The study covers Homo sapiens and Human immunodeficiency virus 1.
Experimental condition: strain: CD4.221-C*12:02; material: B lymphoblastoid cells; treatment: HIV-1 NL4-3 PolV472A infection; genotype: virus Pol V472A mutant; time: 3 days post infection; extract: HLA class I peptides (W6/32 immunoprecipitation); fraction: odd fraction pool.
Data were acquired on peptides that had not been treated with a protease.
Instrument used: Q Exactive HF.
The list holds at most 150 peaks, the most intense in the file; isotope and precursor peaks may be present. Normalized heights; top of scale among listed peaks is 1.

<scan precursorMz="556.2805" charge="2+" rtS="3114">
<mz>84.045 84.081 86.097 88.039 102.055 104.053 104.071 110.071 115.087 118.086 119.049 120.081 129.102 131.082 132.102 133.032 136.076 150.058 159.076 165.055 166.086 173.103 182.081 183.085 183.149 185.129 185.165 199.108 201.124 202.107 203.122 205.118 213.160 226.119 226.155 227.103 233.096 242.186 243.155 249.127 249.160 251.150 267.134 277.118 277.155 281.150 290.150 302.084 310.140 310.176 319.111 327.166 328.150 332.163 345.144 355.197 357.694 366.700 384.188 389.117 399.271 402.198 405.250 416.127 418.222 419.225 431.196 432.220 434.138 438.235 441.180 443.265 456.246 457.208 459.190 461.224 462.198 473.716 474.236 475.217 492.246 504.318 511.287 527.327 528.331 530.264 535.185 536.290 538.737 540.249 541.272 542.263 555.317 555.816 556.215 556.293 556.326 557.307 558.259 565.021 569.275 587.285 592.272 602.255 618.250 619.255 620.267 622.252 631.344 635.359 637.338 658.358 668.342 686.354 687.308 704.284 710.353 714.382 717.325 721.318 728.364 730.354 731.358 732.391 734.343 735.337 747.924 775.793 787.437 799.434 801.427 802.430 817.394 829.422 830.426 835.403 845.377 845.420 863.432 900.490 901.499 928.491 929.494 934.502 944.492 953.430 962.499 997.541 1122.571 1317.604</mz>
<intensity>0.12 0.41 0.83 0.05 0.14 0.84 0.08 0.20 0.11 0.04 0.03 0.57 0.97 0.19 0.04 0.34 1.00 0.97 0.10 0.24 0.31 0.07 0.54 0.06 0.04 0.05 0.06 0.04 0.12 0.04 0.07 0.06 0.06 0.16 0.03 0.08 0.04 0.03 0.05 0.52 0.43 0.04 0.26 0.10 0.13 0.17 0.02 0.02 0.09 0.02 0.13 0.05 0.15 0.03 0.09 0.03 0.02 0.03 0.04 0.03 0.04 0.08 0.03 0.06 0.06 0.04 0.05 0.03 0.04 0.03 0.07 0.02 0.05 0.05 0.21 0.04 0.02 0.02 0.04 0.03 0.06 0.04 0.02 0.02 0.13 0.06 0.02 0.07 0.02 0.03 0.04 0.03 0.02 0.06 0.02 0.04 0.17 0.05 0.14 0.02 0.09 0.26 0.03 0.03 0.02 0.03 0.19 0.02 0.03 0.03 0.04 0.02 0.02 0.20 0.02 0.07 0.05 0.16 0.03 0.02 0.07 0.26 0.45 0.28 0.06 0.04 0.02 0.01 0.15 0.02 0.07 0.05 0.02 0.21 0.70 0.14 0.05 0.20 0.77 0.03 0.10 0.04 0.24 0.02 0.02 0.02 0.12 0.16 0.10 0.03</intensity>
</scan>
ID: YLKPETMVM [95%]
Formula: C50H82N10O14S2 | Monoisotopic mass: 1110.5453 Da | Precursor error: +1.0 ppm | Protein match: Serine beta-lactamase-like protein LACTB, mitochondrial (LACTB, P83111) | Residues: 434-442 | Taxon: Homo sapiens | Precursor neutral mass: 1110.546 Da
Assigned peaks: 136.076 -> imm. Y | 150.058 -> y1 | 104.053 -> imm. M | 86.097 -> imm. L/I | 863.432 -> b7 | 249.127 -> y2 | 249.160 -> a2 | 84.081 -> imm. K-NH3 | 732.391 -> b6 | 459.190 -> PETM internal | 845.420 -> b7-H2O | 714.382 -> b6-H2O | 328.150 -> PET internal | 102.055 -> imm. E | 558.259 -> PETMV internal | 835.403 -> y7 | 277.155 -> b2 | 84.045 -> imm. E-H2O | 962.499 -> b8 | 310.140 -> PET-H2O internal | 456.246 -> KPET internal | 366.700 -> b6²⁺ | 432.220 -> b7²⁺ | 332.163 -> TMV internal | 355.197 -> KPE internal | 631.344 -> b5 | 405.250 -> b3 | 817.394 -> y7-H2O | 944.492 -> b8-H2O | 934.502 -> a8 | 357.694 -> b6-H2O²⁺